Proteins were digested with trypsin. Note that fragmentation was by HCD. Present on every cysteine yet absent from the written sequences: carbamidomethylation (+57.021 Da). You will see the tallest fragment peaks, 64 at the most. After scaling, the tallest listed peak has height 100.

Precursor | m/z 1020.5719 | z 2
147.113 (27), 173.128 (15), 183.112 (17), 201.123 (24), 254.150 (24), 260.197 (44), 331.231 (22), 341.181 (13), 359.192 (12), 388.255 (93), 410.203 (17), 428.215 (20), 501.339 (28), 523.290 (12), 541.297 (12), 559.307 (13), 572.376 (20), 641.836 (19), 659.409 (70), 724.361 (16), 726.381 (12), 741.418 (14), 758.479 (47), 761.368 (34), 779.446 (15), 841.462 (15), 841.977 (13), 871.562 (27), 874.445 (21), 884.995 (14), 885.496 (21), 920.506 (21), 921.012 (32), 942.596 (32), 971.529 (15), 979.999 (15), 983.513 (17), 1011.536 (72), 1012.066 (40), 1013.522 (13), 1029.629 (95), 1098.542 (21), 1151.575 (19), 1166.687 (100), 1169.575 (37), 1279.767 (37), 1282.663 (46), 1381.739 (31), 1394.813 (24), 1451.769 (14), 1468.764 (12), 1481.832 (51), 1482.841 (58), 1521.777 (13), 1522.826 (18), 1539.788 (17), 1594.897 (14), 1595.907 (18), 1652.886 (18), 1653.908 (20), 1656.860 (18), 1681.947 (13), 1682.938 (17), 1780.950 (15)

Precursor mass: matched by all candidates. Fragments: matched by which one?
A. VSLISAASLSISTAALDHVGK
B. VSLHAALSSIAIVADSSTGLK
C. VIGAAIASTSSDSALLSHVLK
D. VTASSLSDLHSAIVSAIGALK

D
Matched b and y ions stand at 1 for A, 4 for B, 3 for C and 33 for D.

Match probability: 99%
Matched peaks:
147.11 y1
173.13 a2
183.11 b2-H2O
201.12 b2
254.15 b3-H2O
260.20 y2
331.23 y3
341.18 b4-H2O
359.19 b4
388.26 y4
428.22 b5-H2O
501.34 y5
541.30 b6-H2O
559.31 b6
572.38 y6
641.84 b13++
659.41 y7
741.42 y15++
758.48 y8
761.37 b8
871.56 y9
874.45 b9
885.00 y18++
885.50 y18++ isotope
920.51 y19++
921.01 y19++ isotope
942.60 y10
1012.07 parent-NH3++
1029.63 y11
1098.54 b11
1151.58 b12-H2O
1166.69 y12
1169.58 b12
1279.77 y13
1282.66 b13
1381.74 b14
1394.81 y14
1468.76 b15
1481.83 y15
1482.84 y15 isotope
1521.78 b16-H2O
1539.79 b16
1652.89 b17
1681.95 y17
1682.94 y17 isotope
1780.95 b19